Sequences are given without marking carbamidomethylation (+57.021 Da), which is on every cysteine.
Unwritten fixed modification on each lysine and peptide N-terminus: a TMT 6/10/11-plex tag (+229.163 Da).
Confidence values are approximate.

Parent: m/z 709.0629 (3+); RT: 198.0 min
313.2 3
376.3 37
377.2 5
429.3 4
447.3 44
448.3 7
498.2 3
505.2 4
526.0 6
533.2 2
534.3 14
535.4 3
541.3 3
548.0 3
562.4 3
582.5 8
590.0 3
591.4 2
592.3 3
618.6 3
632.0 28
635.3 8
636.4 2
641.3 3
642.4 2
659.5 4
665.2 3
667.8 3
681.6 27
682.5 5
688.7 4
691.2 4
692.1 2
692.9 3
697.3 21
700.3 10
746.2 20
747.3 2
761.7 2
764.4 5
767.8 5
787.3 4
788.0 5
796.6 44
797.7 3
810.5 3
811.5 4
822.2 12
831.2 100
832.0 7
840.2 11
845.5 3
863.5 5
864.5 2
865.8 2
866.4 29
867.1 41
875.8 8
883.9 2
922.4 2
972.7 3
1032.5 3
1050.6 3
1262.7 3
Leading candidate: EYAESIGALVVETSAK - firm, 99%
Mods: only the fixed ones | Chemical formula: C89[13C]8H159N19[15N]2O31 | Calculated monoisotopic mass: 2124.1720 Da | Matched intensity: 67% | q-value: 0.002 | Protein's organism: Rattus norvegicus | Observed mass: 2124.167 Da | Order not fixed by the main ion series: E1-I6, G7-A8
What each peak is: {"376.3": "y(1)", "377.2": "y(1) 13C", "429.3": "y(2)-H2O", "447.3": "y(2)", "448.3": "y(2) 13C", "534.3": "y(3)", "535.4": "y(3) 13C", "582.5": "b(9)^2+", "632.0": "b(10)^2+", "635.3": "y(4)", "636.4": "y(4) 13C", "681.6": "b(11)^2+", "746.2": "b(12)^2+", "764.4": "y(5)", "796.6": "b(13)^2+", "831.2": "b(14)-H2O^2+", "840.2": "b(14)^2+", "845.5": "y(6)-H2O", "863.5": "y(6)", "864.5": "y(6) 13C", "866.4": "b(15)-H2O^2+", "922.4": "b(6)", "1032.5": "b(8)-H2O", "1050.6": "b(8)", "1262.7": "b(10)"}

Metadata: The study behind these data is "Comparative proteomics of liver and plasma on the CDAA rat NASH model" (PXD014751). Origin (species): Rattus norvegicus. Sample details: strain: Han Wistar (RjHan:WI); time: 12 weeks on diet; diet: CDAA and CSAA animals mixed in one TMT plex. Digestion: trypsin. The peptide ions were fragmented by CID; the mass spectrometer was Orbitrap Fusion Lumos. The fragment scans are low resolution (about ±0.5 m/z).